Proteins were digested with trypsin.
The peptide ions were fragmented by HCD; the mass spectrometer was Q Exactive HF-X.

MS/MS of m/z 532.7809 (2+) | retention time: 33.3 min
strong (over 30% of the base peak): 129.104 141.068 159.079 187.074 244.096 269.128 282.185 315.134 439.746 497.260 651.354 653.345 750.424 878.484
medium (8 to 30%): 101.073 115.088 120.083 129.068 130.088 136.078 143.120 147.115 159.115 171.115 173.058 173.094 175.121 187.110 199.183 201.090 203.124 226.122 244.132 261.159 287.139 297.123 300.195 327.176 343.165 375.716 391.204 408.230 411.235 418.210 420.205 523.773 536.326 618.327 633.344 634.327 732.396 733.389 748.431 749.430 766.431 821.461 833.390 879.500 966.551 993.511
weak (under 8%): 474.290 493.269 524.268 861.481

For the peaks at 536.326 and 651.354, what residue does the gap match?
Taking the difference yields 115.028, in agreement with aspartate (D), residue mass 115.027.

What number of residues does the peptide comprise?
10 amino acid residues.

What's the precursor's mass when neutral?
In daltons, 1063.547, from (m/z − 1.00728) × 2.

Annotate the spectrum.
147.115 -> y1+ +K, 261.159 -> y2+ +N, 408.230 -> y3+ +F, 536.326 -> y4+ +K, 651.354 -> y5+ +D, 750.424 -> y6+ +V, 375.716 -> y6++, 821.461 -> y7+ +A, 411.235 -> y7++, 878.484 -> y8+ +G, 439.746 -> y8++, 993.511 -> y9+ +D, 497.260 -> y9++, 187.074 -> b2+ +AD, 244.096 -> b3+ +G, 315.134 -> b4+ +A, 129.104 -> y1-H2O+, 130.088 -> y1-NH3+, 244.132 -> y2-NH3+, 391.204 -> y3-NH3+, 633.344 -> y5-H2O+, 634.327 -> y5-NH3+, 297.123 -> b4-H2O+, 159.079 -> a2+, 287.139 -> a4+, 523.773 -> precursor-H2O++, 524.268 -> precursor-NH3++, 101.073 -> internal-GA-CO, 129.068 -> internal-GA, 143.120 -> internal-AV-CO, 171.115 -> internal-AV, 173.058 -> internal-DG, 343.165 -> internal-DGAV, 120.083 -> imm(F)

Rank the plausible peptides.
ADGAVDKFNK (confidence 99%)

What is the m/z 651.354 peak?
The peak at m/z 651.354 belongs to y5+, i.e. the last 5 residues (DKFNK), charge 1+.